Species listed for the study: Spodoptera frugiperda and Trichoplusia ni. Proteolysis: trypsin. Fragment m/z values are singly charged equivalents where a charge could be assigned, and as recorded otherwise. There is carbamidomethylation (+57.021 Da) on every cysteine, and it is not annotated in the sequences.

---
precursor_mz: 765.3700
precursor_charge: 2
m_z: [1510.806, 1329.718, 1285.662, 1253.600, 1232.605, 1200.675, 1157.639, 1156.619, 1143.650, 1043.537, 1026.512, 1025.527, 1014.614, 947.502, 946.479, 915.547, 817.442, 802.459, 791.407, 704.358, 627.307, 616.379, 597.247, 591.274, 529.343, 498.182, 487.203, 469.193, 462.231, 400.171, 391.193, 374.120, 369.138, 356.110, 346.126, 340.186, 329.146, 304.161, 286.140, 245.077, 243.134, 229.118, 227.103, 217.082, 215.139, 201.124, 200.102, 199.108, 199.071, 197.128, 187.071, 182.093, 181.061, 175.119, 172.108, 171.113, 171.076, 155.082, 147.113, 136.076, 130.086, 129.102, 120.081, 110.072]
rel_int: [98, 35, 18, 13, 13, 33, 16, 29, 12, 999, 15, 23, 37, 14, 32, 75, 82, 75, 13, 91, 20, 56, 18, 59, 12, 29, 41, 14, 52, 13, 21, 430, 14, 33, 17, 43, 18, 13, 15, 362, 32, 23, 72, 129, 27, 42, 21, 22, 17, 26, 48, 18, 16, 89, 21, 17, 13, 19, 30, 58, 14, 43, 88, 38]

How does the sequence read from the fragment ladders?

The precursor ion at m/z 765.3700 carries charge 2+, so its neutral mass is 1528.725 Da.

y-ion series, C-terminus onward, starting at 19.018 (water plus a proton):
y1 175.119: +156.101 = R
y2 304.161: +129.042 = E
y3 391.193: +87.032 = S
y4 462.231: +71.038 = A
y5 591.274: +129.043 = E
y6 704.358: +113.084 = L/I
y7 817.442: +113.084 = L/I
y8 946.479: +129.037 = E
y9 1043.537: +97.058 = P
y10 1156.619: +113.082 = L/I
y11 1285.662: +129.043 = E
Last y ion to MH+: 244.07 = a mass that would fit D + E, or M(+15.99) + P

From the N-terminus, the b series, with one proton (1.007) as its origin:
b2 245.077: +244.070 = a mass that would fit D + E, or M(+15.99) + P
b3 374.120: +129.043 = E
b4 487.203: +113.083 = L/I

These singly charged ions give only part of the sequence: <244.070>ELPELLEASER. Each L may be isoleucine.

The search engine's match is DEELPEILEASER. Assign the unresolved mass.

- DE: calculated 244.070, observed 244.070
The whole peptide comes to 1528.726 Da, against 1528.725 measured.

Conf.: 99%
Labelled peaks:
175.12,y1
199.11,int(PE-CO)
215.14,int(EL-CO)
217.08,a2
227.10,int(PE)
243.13,int(EL)
245.08,b2
304.16,y2
340.19,int(ELP)
346.13,a3
356.11,b3-H2O
374.12,b3
391.19,y3
462.23,y4
469.19,b4-H2O
487.20,b4
591.27,y5
704.36,y6
817.44,y7
946.48,y8
1025.53,y9-H2O
1026.51,y9-NH3
1043.54,y9
1156.62,y10
1285.66,y11